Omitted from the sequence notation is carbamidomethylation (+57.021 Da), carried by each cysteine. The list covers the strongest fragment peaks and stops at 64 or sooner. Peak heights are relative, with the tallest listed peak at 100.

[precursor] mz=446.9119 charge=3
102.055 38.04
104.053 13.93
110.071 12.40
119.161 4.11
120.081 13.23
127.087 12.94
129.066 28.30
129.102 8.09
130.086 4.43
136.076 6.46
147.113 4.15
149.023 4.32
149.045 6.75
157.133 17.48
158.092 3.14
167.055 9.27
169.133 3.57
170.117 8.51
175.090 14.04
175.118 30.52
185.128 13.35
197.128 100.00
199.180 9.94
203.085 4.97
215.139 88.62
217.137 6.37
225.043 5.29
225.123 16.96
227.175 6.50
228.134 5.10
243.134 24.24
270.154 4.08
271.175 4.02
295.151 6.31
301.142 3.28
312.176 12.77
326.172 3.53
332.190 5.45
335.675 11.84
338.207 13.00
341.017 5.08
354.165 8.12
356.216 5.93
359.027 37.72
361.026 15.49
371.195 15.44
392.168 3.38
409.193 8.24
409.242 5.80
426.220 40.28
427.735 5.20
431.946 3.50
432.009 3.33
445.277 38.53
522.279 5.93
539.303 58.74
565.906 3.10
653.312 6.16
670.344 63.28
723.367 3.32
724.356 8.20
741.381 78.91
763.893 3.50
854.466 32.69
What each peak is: {"175.118": "y1", "312.176": "y2", "426.220": "y3", "539.303": "y4", "270.154": "y4(2+)", "670.344": "y5", "335.675": "y5(2+)", "741.381": "y6", "371.195": "y6(2+)", "854.466": "y7", "427.735": "y7(2+)", "243.134": "b2", "158.092": "y1-17", "295.151": "y2-17", "409.193": "y3-17", "522.279": "y4-17", "653.312": "y5-17", "724.356": "y6-17", "225.123": "b2-18", "354.165": "b3-18", "102.055": "a1", "215.139": "a2", "157.133": "int(LA-28)", "175.090": "int(AM-28)", "185.128": "int(LA)", "199.180": "int(IL-28)", "203.085": "int(AM)", "227.175": "int(IL)", "228.134": "int(LN)", "338.207": "int(IEI-18)", "356.216": "int(IEI)", "104.053": "Imm-M", "110.071": "Imm-H"}
Candidate: EIEILAMLNHR
Conf.: firm
Error: +1.0 ppm
Share of listed intensity explained: 65%
Bonds covered: 8 of 10
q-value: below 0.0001
Order not shown by the fragments: E1-I2, E3-I4

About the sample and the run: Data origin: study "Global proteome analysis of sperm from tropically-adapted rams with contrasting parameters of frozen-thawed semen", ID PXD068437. The sample was obtained from Ovis aries. Experimental condition: strain: hair sheep. Digested with trypsin. Run on Q Exactive Plus.